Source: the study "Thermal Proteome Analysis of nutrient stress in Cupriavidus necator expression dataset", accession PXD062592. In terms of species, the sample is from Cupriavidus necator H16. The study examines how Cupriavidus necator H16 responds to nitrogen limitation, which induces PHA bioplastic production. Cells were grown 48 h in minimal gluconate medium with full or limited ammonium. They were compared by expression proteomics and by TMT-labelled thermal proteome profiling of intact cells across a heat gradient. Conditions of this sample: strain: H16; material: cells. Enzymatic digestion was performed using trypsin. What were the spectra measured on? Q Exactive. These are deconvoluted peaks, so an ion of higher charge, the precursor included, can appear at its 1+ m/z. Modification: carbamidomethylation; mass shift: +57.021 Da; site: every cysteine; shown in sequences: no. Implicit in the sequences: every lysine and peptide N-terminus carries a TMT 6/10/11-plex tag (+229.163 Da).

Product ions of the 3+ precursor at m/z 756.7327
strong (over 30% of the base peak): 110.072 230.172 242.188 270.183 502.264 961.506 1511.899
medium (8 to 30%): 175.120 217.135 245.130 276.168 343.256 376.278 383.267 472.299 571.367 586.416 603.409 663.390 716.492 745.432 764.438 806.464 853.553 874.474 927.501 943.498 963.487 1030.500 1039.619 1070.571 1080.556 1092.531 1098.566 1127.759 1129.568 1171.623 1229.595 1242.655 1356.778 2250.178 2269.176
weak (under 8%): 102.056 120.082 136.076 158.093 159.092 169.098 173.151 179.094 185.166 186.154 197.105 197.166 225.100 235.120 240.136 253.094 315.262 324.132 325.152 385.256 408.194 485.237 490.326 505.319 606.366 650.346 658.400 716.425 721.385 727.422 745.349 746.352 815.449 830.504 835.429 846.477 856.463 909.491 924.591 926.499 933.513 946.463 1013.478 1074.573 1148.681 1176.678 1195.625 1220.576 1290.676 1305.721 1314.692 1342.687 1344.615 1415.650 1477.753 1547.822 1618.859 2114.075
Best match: IFILHADHEQNASTSTVR
Reliability: 99%
Mods: only the fixed ones | Formula: C96[13C]4H159N28[15N]O31 | Calculated mass: 2267.1861 Da | Mass error: -4.3 ppm | Explained intensity: 28% | Bond coverage: 13 of 17 | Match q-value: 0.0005 | Neutral mass: 2267.176 Da | Stretches of unproven order: S13-V17
Ion assignments:
y_1 175.120
y_6 650.346
y_7 721.385
y_8 835.429
y_9 963.487
y_10 1092.531
y_11 1229.595
y_12 1344.615
y_13 1415.650
b_1 343.256
b_2 490.326
b_3 603.409
b_4 716.492
b_5 853.553
b_6 924.591
b_7 1039.619
b_8 1176.678
b_9 1305.721
b_11 1547.822
b_12 1618.859
y_1-17 158.093
y_9-17 946.463
a_1 315.262
a_8 1148.681
int. HAD 324.132
imm. E 102.056
imm. H 110.072
imm. F 120.082
whole tag 230.172